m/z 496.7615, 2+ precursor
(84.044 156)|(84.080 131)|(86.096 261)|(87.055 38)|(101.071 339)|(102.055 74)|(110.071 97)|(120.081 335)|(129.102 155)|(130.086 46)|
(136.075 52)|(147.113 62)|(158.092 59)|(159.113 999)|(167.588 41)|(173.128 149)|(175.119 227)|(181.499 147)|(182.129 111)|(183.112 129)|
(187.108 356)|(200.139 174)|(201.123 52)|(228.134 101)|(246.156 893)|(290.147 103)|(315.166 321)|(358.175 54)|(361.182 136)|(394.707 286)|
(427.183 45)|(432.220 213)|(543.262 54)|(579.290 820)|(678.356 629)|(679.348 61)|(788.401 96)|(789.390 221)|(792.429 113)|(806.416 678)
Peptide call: SVQVFADAR [almost certain, 99%]
Modified residues: none
Calculated mass: 991.5087 Da
Error: -0.2 ppm
Share of listed intensity explained: 79%
Neutral mass: 991.508 Da
Peak annotations:
m/z 175.119: y1
m/z 246.156: y2
m/z 361.182: y3
m/z 432.220: y4
m/z 579.290: y5
m/z 290.147: y5(2+)
m/z 678.356: y6
m/z 806.416: y7
m/z 187.108: b2
m/z 315.166: b3
m/z 158.092: y1-NH3
m/z 788.401: y7-H2O
m/z 789.390: y7-NH3
m/z 394.707: y7-H2O(2+)
m/z 159.113: a2
m/z 200.139: internal-VQ-CO
m/z 228.134: internal-VQ
m/z 84.044: imm. Q-NH3
m/z 101.071: imm. Q
m/z 120.081: imm. F

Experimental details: The sample analysed here came from Toxoplasma gondii ME49. The sample: strain: ME49; extract: in-gel tryptic digest. The peptides come from proteins digested with trypsin. What were the spectra measured on? Orbitrap Eclipse.